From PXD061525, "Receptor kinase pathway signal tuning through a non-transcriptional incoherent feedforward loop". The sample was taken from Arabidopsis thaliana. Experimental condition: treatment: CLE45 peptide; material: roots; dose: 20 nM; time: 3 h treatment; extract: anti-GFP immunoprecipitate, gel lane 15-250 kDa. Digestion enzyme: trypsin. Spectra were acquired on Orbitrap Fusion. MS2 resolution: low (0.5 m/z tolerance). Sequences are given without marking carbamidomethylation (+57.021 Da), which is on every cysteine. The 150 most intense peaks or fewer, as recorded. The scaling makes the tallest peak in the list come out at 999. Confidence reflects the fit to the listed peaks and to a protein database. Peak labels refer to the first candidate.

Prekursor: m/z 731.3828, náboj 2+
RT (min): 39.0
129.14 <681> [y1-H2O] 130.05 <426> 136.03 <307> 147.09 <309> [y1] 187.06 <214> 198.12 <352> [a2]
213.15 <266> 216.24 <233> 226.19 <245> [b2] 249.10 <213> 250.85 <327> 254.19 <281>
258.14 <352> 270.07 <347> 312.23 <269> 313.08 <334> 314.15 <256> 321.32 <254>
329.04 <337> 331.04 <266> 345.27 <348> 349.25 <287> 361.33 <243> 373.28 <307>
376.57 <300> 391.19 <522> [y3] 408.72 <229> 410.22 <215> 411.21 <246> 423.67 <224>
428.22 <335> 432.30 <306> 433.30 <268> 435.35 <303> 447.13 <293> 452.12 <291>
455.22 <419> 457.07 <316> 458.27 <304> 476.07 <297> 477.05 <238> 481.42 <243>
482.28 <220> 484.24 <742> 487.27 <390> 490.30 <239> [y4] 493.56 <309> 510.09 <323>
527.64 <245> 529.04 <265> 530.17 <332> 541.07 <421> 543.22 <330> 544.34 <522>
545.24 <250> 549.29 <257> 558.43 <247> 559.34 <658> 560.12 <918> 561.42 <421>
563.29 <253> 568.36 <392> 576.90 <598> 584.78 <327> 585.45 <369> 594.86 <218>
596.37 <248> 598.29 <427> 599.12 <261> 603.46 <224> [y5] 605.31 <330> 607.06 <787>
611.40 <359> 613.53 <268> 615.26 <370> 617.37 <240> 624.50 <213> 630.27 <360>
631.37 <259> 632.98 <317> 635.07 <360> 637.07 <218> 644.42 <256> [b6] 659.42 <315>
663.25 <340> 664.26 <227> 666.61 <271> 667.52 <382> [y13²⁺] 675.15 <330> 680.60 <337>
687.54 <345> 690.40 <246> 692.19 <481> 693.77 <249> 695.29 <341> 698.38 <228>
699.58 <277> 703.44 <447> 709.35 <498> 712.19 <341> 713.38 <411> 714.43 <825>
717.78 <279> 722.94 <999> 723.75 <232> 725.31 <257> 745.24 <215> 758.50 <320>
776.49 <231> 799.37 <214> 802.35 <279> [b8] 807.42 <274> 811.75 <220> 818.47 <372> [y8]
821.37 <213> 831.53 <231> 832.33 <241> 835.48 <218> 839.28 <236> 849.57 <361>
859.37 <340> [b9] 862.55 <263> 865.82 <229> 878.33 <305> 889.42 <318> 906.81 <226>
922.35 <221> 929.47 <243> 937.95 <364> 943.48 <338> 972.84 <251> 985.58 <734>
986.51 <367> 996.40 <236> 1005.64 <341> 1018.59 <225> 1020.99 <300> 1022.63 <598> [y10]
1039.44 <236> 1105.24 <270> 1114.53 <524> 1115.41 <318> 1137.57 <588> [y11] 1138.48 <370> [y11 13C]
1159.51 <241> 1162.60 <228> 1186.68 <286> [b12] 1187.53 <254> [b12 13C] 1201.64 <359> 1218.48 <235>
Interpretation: KPVDGFSAGLVDEK
Posterior probability: 99%
Modifications: none; Calculated mass: 1460.7511 Da; Share of listed intensity explained: 13%; Bond coverage: 11 of 13; Organism: Arabidopsis thaliana; Residues whose order the peaks leave open: G5-F6, S7-A8